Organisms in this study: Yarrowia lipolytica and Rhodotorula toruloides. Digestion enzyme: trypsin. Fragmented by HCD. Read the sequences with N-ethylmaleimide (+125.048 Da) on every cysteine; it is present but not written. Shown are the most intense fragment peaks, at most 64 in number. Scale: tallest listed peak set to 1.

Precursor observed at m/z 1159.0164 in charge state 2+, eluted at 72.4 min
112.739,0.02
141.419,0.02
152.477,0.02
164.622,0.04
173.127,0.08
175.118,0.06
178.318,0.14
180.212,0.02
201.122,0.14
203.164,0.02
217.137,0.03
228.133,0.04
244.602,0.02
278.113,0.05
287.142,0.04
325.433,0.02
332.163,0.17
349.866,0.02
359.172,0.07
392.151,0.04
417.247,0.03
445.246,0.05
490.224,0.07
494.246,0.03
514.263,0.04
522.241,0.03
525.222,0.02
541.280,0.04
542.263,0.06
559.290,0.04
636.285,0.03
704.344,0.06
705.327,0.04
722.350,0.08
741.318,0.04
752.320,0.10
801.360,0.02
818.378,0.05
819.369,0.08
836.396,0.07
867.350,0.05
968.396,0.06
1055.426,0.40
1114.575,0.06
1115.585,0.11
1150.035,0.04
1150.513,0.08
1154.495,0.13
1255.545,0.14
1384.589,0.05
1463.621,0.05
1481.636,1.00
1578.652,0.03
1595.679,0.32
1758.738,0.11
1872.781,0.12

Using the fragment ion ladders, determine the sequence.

The 2+ precursor at m/z 1159.0164 corresponds to a neutral mass of 2316.018 Da.

y-ion ladder, read starting at the C-terminus, from H2O plus a proton (19.018):
y1 175.118: +156.100 = R
y? 490.224: +315.106 = a gap, perhaps C(+125.05) + S, or E + W
y? 752.320: +262.096 = a gap, perhaps D + F, or M + M
y? 867.350: +115.030 = D
y? 968.396: +101.046 = T
y? 1055.426: +87.030 = S
y? 1154.495: +99.069 = V
y? 1255.545: +101.050 = T
y? 1384.589: +129.044 = E
y? 1481.636: +97.047 = P
y? 1595.679: +114.043 = N
y? 1758.738: +163.059 = Y
y? 1872.781: +114.043 = N
Difference between MH+ and the last y ion: 444.24 = a gap, not read here

Stepping through the b ions from the N-terminus, beginning from a proton (1.007):
b2 201.122: +200.115 = a gap, perhaps L/I + S, or T + V
b3 332.163: +131.041 = M
b4 445.246: +113.083 = L/I
b5 559.290: +114.044 = N
b6 722.350: +163.060 = Y
b7 836.396: +114.046 = N

Putting the steps together: (200.115 Da)MLNYNPETVSTD(262.096 Da)(315.106 Da)R. This is not a full sequence. I and L are not distinguished.

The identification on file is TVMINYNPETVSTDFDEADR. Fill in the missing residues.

TV accounts for the 200.115 gap (calc. 200.116).
FD accounts for the 262.096 gap (calc. 262.095).
EAD accounts for the 315.106 gap (calc. 315.107).
Calculated mass 2316.022 Da; observed 2316.018 Da.

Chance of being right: 99%
Explained peaks: 173.127 a2+, 175.118 y1+, 201.122 b2+, 228.133 internal-IN, 278.113 internal-NY, 332.163 b3+, 359.172 internal-MIN, 445.246 b4+, 490.224 y4+, 541.280 b5-H2O+, 542.263 b5-NH3+, 559.290 b5+, 704.344 b6-H2O+, 705.327 b6-NH3+, 722.350 b6+, 741.318 y13++, 752.320 y6+, 818.378 b7-H2O+, 819.369 b7-NH3+, 836.396 b7+, 867.350 y7+, 968.396 y8+, 1055.426 y9+, 1150.513 precursor-NH3++, 1154.495 y10+, 1255.545 y11+, 1384.589 y12+, 1463.621 y13-H2O+, 1481.636 y13+, 1578.652 y14-NH3+, 1595.679 y14+, 1758.738 y15+, 1872.781 y16+